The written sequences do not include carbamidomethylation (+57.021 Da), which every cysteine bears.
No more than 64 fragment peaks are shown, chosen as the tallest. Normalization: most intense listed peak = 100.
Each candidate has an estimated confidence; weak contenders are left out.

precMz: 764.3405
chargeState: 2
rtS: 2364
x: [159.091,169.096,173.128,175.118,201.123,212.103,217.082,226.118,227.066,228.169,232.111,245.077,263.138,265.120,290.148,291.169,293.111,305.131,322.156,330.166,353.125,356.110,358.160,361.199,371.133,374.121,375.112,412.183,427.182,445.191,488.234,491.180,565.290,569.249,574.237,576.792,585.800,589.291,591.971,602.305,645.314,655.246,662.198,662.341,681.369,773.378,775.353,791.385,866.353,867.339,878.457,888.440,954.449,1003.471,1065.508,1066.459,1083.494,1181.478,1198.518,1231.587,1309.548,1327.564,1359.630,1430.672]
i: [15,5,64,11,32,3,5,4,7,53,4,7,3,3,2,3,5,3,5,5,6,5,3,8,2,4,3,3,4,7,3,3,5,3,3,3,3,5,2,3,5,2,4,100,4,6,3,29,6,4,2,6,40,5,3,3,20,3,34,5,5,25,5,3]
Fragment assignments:
  159.091 Imm-W
  173.128 a2
  175.118 y1
  201.123 b2
  217.082 internal ED-CO
  227.066 internal ED-H2O
  245.077 internal ED
  265.120 internal EY-CO
  293.111 internal EY
  330.166 b3
  356.110 internal EDE-H2O
  358.160 internal LED
  361.199 y2
  374.121 internal EDE
  427.182 b4-H2O
  445.191 b4
  488.234 internal PGFW
  565.290 y4
  574.237 b5
  645.314 y5-NH3
  662.341 y5
  773.378 y6-H2O
  791.385 y6
  866.353 b7
  954.449 y7
  1066.459 y8-NH3
  1083.494 y8
  1198.518 y9
  1309.548 y10-H2O
  1327.564 y10
Proposed sequence: SLEDEYEPGFWR
Chance of being right: 99%
Modified residues: none; Monoisotopic mass: 1526.6678 Da; Intensity explained: 73%; Bond coverage: 9 of 11; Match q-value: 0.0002; Source protein: Lipocalin 8 (LCN8, F6VYZ0); Residues: 131-142; Taxon: Equus caballus; Observed mass: 1526.666 Da; Order not shown by the fragments: S1-L2, G9-F10

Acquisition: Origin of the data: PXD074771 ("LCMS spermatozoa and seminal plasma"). Sample organism: Equus caballus. Conditions of this sample: material: spermatozoa (semen pellet). The digestion used trypsin. MS/MS on Q Exactive HF, fragmentation by HCD.